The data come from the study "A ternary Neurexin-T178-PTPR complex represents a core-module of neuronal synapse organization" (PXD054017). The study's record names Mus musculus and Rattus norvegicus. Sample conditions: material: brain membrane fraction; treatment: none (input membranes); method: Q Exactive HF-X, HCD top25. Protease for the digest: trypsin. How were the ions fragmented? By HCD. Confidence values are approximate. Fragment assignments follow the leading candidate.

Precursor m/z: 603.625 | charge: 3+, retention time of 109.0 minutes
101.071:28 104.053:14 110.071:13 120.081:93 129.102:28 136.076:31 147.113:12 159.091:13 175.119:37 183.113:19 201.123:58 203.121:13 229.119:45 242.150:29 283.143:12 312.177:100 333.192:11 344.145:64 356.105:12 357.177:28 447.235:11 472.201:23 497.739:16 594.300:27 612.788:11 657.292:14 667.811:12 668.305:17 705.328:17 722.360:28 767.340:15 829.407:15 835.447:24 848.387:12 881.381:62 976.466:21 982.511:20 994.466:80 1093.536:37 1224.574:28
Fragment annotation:
* 175.119 = y1 +R
* 312.177 = y2 +H
* 767.340 = y6
* 881.381 = y7 +N
* 994.466 = y8 +L
* 497.739 = y8^2
* 1093.536 = y9 +V
* 1224.574 = y10 +M
* 612.788 = y10^2
* 848.387 = y14^2
* 229.119 = b2 +ID
* 344.145 = b3 +D
* 976.466 = y8-H2O
* 667.811 = y11-H2O^2
* 668.305 = y11-NH3^2
* 201.123 = a2
* 242.150 = int. LQ
* 357.177 = int. DLQ
* 472.201 = int. DDLQ
* 101.071 = imm(Q)
* 104.053 = imm(M)
* 110.071 = imm(H)
Best match: IDDLQMVLNQT[Dehydrated]EDHR
How sure: unlikely, 30%
Runners-up: IDDLQMVLNQTED[Dehydrated]HR - unlikely, 20%; IDDLQMVLNQTE[Dehydrated]DHR - unlikely, 15%
The site of the modification is ambiguous.